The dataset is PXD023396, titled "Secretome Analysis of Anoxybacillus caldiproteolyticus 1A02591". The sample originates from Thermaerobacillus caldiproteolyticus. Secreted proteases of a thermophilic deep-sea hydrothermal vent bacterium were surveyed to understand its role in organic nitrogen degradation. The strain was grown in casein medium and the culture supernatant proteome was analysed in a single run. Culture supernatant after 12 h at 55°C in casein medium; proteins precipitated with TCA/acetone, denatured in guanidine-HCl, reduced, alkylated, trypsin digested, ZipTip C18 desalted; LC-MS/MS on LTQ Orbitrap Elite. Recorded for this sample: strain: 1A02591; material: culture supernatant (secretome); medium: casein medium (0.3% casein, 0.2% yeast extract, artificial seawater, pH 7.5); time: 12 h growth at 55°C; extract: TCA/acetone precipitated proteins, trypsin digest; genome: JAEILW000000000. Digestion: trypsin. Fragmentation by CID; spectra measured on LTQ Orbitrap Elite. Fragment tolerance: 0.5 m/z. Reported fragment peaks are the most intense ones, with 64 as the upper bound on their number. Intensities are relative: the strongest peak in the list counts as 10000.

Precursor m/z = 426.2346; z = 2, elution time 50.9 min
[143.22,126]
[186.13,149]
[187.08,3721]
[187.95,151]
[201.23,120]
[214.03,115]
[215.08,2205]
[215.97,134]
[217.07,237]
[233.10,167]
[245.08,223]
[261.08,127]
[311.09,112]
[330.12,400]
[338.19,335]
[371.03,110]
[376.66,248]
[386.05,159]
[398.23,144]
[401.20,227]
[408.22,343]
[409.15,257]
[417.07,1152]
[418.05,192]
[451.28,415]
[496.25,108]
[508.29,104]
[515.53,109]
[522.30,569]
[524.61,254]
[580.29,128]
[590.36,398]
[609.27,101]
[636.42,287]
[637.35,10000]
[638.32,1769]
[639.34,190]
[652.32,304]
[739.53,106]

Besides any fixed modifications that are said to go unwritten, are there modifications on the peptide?
Negative.

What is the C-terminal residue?
Arginine (R)

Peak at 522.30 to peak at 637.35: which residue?
A gap of 115.05 fits aspartate (D), residue mass 115.03.

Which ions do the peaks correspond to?
338.19 -> y2+ +YR | 451.28 -> y3+ +L | 522.30 -> y4+ +A | 637.35 -> y5+ +D | 215.08 -> b2+ +TI | 330.12 -> b3+ +D | 401.20 -> b4+ +A | 187.08 -> a2+ | 417.07 -> p-H2O++ | 638.32 -> y5+ isotope

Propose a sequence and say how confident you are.
TIDALYR (confidence 0.98)

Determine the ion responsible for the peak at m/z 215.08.
m/z: 215.08 | Ion: b2+ | Description: the first 2 residues (TI), charge 1+

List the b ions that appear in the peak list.
b2, b3 and b4.